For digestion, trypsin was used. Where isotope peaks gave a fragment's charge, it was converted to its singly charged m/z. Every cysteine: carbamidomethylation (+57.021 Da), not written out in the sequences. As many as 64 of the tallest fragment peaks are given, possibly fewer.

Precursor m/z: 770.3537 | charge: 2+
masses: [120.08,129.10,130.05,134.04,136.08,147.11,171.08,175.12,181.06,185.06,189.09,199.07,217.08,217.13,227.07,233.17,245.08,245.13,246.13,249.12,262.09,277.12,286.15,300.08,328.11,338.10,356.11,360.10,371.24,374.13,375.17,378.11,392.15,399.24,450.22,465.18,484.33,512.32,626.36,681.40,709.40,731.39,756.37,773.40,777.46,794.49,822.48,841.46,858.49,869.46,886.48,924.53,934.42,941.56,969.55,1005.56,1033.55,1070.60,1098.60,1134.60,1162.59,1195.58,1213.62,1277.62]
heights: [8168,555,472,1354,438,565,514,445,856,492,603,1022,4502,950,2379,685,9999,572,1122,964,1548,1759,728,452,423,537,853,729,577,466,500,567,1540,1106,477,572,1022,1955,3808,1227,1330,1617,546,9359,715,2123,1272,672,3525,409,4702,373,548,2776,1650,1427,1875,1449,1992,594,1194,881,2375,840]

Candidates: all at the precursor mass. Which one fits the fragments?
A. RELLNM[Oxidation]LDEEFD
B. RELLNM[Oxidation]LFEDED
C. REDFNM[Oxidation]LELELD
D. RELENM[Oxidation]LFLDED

Select B (RELLNM[Oxidation]LFEDED).

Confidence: very strong
What each peak is: 245.08 y2-H2O | 773.40 b6 | 120.08 F immonium | 886.48 b7 | 626.36 b5 | 858.49 a7 | 1213.62 b10-CH4SO | 1098.60 b9-CH4SO | 512.32 b4 | 1033.55 b8 | 277.12 int. FE | 969.55 b8-CH4SO | 262.09 int. NM[Oxidation] | 392.15 int. FED | 1005.56 a8 | 134.04 y1 | 709.40 b6-CH4SO | 822.48 b7-CH4SO | 1162.59 b9 | 399.24 b3 | 484.33 a4 | 249.12 int. FE-CO | 1277.62 b10 | 360.10 y3-H2O | 286.15 b2 | 1134.60 a9 | 371.24 a3 | 378.11 y3 | 756.37 b6-NH3 | 375.17 int. LNM[Oxidation] | 869.46 b7-NH3